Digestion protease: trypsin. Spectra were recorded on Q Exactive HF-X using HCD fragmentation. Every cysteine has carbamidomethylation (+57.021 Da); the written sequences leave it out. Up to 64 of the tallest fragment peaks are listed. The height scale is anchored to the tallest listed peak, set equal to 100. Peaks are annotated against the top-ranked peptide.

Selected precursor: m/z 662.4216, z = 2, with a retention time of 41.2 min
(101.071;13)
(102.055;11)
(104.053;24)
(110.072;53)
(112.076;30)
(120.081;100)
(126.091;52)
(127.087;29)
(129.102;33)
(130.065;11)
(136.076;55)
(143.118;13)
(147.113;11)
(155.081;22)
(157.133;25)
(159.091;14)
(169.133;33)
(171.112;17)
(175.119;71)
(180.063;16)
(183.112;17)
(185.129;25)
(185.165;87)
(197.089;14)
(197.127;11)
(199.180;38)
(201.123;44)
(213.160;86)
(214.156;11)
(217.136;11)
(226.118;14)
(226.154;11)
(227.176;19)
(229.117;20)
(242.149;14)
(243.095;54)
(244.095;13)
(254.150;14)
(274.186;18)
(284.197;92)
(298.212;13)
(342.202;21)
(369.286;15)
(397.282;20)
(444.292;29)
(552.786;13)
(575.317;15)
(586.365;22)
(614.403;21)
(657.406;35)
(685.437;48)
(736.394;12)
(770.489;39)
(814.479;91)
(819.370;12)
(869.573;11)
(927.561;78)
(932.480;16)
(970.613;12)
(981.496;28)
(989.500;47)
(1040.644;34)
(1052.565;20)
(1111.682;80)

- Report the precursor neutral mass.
  Multiplying (m/z − 1.00728) by 2 gives a neutral mass of 1322.829 Da.

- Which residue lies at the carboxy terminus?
  R, arginine.

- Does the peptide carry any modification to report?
  Yes, it bears acetylation on K8.

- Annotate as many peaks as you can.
  175.119 y1 +R | 274.186 y2 +V | 444.292 y4 +GL | 614.403 y5 +K[Acetyl] | 685.437 y6 +A | 814.479 y7 +E | 927.561 y8 +L | 1040.644 y9 +L | 1111.682 y10 +A | 213.160 b2 +IV | 284.197 b3 +A | 397.282 b4 +L | 185.165 a2 | 369.286 a4 | 298.212 internal ALL | 102.055 E immonium | 126.091 K(ac)-NH3 immonium | 143.118 K(ac) immonium

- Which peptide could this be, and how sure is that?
  - IVALLEAK[Acetyl]GLVR 0.99